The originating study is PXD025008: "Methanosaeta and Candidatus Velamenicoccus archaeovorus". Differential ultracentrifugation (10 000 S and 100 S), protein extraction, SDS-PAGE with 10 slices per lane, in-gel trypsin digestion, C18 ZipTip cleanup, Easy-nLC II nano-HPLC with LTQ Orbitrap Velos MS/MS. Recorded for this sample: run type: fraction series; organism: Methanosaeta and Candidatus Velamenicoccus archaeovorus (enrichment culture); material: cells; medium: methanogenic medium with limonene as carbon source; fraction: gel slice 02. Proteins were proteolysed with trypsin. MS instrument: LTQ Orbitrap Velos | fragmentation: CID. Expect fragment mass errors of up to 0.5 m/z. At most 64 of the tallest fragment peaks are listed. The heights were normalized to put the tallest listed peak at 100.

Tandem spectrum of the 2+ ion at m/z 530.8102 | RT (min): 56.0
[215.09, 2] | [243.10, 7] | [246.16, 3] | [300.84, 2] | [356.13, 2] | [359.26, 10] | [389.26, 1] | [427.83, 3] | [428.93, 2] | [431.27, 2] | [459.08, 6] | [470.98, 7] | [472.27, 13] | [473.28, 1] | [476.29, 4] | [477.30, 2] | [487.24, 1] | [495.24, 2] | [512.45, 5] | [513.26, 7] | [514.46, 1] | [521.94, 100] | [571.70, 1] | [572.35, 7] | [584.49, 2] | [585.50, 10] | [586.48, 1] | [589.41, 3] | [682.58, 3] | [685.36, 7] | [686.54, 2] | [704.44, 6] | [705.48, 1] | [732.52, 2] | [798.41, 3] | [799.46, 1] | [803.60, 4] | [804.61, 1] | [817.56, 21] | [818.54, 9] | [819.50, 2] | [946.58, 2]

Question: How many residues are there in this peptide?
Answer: Residues: 9.

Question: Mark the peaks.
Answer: 246.16 y(2) +AR; 359.26 y(3) +L; 472.27 y(4) +L; 585.50 y(5) +L; 732.52 y(6) +F; 803.60 y(7) +A; 476.29 b(4); 589.41 b(5) +L; 572.35 b(5)-17; 685.36 b(6)-17; 798.41 b(7)-17; 521.94 parent-18(2+); 473.28 y(4)+i; 477.30 b(4)+i; 586.48 y(5)+i; 686.54 b(6)-17+i; 799.46 b(7)-17+i; 804.61 y(7)+i

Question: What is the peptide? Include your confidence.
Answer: QEAFLLLAR, probability 0.99